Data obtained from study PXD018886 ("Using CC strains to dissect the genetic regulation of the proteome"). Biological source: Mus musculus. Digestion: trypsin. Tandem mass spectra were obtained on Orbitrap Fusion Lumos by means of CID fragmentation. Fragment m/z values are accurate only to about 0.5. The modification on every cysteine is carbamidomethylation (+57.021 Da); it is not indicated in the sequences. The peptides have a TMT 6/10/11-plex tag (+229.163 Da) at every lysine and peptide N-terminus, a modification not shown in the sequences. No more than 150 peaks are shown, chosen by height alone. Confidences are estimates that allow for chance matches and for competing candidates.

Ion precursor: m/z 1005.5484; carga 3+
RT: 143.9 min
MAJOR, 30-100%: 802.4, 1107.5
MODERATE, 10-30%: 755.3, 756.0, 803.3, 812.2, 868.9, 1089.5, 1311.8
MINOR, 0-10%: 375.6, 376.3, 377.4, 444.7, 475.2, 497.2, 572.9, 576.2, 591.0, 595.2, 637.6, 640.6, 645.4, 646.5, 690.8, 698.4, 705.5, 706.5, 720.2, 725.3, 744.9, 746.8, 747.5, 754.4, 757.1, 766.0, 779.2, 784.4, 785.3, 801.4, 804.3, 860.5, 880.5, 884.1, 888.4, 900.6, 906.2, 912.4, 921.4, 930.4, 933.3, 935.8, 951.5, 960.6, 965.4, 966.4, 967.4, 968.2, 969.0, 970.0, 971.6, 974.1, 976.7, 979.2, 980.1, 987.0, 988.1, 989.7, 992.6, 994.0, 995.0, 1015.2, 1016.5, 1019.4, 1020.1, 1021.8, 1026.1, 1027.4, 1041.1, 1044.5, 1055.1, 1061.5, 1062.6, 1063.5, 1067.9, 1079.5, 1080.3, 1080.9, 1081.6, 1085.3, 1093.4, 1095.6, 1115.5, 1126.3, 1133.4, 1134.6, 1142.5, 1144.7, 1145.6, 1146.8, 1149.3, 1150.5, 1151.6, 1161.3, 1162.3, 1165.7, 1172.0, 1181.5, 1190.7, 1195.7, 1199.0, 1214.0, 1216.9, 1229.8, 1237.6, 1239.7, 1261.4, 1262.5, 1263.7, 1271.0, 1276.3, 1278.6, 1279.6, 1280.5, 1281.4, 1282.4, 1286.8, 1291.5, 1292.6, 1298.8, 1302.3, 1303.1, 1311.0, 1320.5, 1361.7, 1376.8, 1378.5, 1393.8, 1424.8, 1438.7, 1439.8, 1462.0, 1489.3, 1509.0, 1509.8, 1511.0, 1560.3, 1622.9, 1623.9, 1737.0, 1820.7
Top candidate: PAVEVYQQFFAILEANYPETVK
Confidence: secure, 99%
Alternative assignments: -
Bond coverage: 11 of 21; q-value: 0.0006; Protein match: SEC14-like protein 4 (Sec14l4, Q8R0F9); Protein positions: 166-187; Protein's organism: Mus musculus; Neutral mass: 3013.623 Da; Order not shown by the fragments: P1-V5, Y6-F9, P18-V21
Matched peaks:
376.3: y1
377.4: y1 M+1
646.5: b9^2
720.2: b10^2
725.3: b5
755.3: b11^2
802.4: y5
803.3: y5 M+1
812.2: b12^2
868.9: b13^2
933.3: b14^2
965.4: y6
966.4: y6 M+1
1062.6: y7-17
1079.5: y7
1107.5: b17^2
1133.4: y8-17
1150.5: y8
1151.6: y8 M+1
1262.5: y9-17
1263.7: a9
1279.6: y9
1509.8: b11
1622.9: b12